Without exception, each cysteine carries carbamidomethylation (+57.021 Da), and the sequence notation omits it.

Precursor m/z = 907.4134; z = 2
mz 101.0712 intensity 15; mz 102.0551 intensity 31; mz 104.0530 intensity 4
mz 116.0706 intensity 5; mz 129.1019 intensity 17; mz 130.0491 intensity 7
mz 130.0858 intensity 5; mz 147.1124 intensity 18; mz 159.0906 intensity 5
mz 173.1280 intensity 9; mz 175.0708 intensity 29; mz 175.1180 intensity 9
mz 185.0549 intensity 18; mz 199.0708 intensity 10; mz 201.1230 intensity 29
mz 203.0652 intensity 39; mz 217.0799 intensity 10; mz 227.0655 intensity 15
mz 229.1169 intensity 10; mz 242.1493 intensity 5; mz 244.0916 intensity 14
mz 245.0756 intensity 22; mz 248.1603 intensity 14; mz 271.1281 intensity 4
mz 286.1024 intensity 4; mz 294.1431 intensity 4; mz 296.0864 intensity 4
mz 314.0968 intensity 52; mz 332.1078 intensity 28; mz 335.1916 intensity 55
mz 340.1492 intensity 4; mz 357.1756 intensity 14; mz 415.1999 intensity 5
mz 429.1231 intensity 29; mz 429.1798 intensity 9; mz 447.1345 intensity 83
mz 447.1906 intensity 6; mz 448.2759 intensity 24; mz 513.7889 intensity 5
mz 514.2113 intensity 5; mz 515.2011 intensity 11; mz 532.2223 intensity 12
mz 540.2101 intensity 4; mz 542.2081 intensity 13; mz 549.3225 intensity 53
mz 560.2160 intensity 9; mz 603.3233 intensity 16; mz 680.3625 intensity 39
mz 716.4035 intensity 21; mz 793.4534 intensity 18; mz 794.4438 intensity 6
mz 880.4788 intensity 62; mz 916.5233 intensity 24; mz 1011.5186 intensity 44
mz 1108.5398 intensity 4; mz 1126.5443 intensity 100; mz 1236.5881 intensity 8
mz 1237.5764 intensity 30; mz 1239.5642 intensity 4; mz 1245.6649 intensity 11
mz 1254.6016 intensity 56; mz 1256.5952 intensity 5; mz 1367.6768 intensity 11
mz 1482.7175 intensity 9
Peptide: DSEDLQDMSLMTLSTK (99%)
Modified residues: none | Theoretical neutral mass: 1812.8121 Da | Precursor error: +0.1 ppm | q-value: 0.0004 | From protein: Protein-arginine deiminase type-4 (PADI4, Q9UM07) | Residues: 173-188 | Organism: Homo sapiens | Cleavage: one end was not made by the enzyme | Residues whose order the peaks leave open: D1-S2
Identified fragments:
y1 +K: 147.1124
y2 +T: 248.1603
y3 +S: 335.1916
y4 +L: 448.2759
y5 +T: 549.3225
y6 +M: 680.3625
y7 +L: 793.4534
y8 +S: 880.4788
y9 +M: 1011.5186
y10 +D: 1126.5443
y11 +Q: 1254.6016
y12 +L: 1367.6768
y13 +D: 1482.7175
b2 +DS: 203.0652
b3 +E: 332.1078
b4 +D: 447.1345
b5 +L: 560.2160
y1-H2O: 129.1019
y1-NH3: 130.0858
y10-H2O: 1108.5398
y11-H2O: 1236.5881
y11-NH3: 1237.5764
b2-H2O: 185.0549
b3-H2O: 314.0968
b4-H2O: 429.1231
b5-H2O: 542.2081
a2: 175.0708
a5: 532.2223
int SL-CO: 173.1280
int SE-H2O: 199.0708
int SL: 201.1230
int SE: 217.0799
int ED-H2O: 227.0655
int DL: 229.1169
int LQ: 242.1493
int QD: 244.0916
int ED: 245.0756
int DLQ: 357.1756
int DMSL: 447.1906
immonium Q: 101.0712
immonium E: 102.0551
immonium M: 104.0530

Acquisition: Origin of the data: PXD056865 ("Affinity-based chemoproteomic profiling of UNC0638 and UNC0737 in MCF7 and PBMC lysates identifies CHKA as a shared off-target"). Sample species: Homo sapiens. Sample details: strain: peripheral blood mononuclear cells; material: whole cell lysate; extract: affinity pull-down on immobilised UNC0965 (biotinylated UNC0638). Cleavage enzyme: trypsin. Acquisition instrument: Q Exactive. Fragment m/z values are singly charged equivalents where a charge could be assigned, and as recorded otherwise.